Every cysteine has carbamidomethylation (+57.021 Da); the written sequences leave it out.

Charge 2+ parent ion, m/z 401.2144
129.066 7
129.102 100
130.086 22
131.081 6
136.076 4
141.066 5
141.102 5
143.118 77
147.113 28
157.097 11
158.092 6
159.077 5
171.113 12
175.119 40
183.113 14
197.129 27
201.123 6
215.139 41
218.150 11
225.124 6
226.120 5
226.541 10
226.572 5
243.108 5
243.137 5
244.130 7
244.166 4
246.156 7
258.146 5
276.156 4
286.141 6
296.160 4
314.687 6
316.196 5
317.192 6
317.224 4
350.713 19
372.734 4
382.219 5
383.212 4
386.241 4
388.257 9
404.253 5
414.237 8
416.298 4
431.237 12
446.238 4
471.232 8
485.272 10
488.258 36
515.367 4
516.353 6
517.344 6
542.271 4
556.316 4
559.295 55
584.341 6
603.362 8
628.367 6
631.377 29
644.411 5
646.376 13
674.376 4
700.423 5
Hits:
* EIQNAAR | fairly confident
Mods: none
Precursor error: +0.2 ppm
Matched intensity: 23%
Bonds covered: 5 of 6
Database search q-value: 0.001
Protein: Protein GrpE (grpE, A0ABX5QSI3)
Location: 55-61
Measured neutral mass: 800.414 Da
Fragment assignments:
y1: 175.119
y2: 246.156
y3: 317.192
y4: 431.237
y5: 559.295
b2: 243.137
y1-NH3: 158.092
y5-NH3: 542.271
b2-H2O: 225.124
a2: 215.139
Probably co-isolated: GIDKAVAK (2+), giving y1 147.113, b2 171.113, y2 218.150, b3 286.141, y4 388.257, b4 414.237, b5 485.272, y5 516.353, b6 584.341, y6 631.377

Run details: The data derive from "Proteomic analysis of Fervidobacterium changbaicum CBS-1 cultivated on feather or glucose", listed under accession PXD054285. The sample was taken from Fervidobacterium changbaicum. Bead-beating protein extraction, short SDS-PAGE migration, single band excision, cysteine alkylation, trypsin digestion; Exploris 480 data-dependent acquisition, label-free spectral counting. Sample conditions: strain: CBS-1; genome: CP026721. Protease used: trypsin. The data come from Orbitrap Exploris 480.